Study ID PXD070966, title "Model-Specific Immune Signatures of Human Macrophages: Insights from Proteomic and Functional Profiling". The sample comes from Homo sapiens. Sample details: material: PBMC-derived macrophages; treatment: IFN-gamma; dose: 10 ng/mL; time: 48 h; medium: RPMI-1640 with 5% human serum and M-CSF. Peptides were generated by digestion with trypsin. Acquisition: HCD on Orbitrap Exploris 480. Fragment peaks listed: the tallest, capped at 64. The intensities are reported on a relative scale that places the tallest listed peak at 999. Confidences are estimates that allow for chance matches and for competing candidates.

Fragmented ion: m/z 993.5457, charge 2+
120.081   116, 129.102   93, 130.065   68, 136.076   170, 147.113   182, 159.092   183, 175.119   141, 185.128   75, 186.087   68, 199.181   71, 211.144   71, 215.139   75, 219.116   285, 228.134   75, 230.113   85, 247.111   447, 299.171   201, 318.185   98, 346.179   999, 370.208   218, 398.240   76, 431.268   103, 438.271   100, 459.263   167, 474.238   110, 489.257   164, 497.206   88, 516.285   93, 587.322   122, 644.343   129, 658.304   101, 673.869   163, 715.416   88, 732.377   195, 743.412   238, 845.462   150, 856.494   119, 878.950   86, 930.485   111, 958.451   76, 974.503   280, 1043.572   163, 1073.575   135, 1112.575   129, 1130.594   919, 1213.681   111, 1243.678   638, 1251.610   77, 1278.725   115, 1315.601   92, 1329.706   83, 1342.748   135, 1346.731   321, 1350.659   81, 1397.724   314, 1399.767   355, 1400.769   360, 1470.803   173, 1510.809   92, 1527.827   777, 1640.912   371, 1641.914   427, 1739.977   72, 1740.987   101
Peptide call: M[Oxidation]VVIGAGVIGVELGSVWQR, almost certain, 99%
Modifications: oxidation on M1
Mass error: +0.0 ppm
Share of listed intensity explained: 72%
Bonds covered: 14 of 18
Source protein: Dihydrolipoyl dehydrogenase, mitochondrial (DLD, P09622)
Position in protein: 216-234
Taxon: Homo sapiens
Measured neutral mass: 1985.077 Da
Fragment assignments:
120.081   116 <unknown>, 129.102   93 <unknown>, 130.065   68 <unknown>, 136.076   170 <unknown>, 147.113   182 <unknown>, 159.092   183 <imm W>, 175.119   141 <y1>, 185.128   75 <unknown>, 186.087   68 <internal GAG>, 199.181   71 <unknown>, 211.144   71 <unknown>, 215.139   75 <unknown>, 219.116   285 <a2>, 228.134   75 <internal AGV>, 230.113   85 <unknown>, 247.111   447 <b2>, 299.171   201 <internal IGAG>, 318.185   98 <a3>, 346.179   999 <b3>, 370.208   218 <unknown>, 398.240   76 <unknown>, 431.268   103 <a4>, 438.271   100 <unknown>, 459.263   167 <b4>, 474.238   110 <unknown>, 489.257   164 <y3>, 497.206   88 <unknown>, 516.285   93 <b5>, 587.322   122 <b6>, 644.343   129 <b7>, 658.304   101 <unknown>, 673.869   163 <unknown>, 715.416   88 <a8>, 732.377   195 <y6>, 743.412   238 <b8>, 845.462   150 <y7>, 856.494   119 <b9>, 878.950   86 <unknown>, 930.485   111 <unknown>, 958.451   76 <unknown>, 974.503   280 <y8>, 1043.572   163 <unknown>, 1073.575   135 <y9>, 1112.575   129 <y10-18>, 1130.594   919 <y10>, 1213.681   111 <unknown>, 1243.678   638 <y11>, 1251.610   77 <unknown>, 1278.725   115 <unknown>, 1315.601   92 <unknown>, 1329.706   83 <unknown>, 1342.748   135 <y12>, 1346.731   321 <unknown>, 1350.659   81 <unknown>, 1397.724   314 <unknown>, 1399.767   355 <y13>, 1400.769   360 <y13 isotope>, 1470.803   173 <y14>, 1510.809   92 <y15-17>, 1527.827   777 <y15>, 1640.912   371 <y16>, 1641.914   427 <y16 isotope>, 1739.977   72 <y17>, 1740.987   101 <y17 isotope>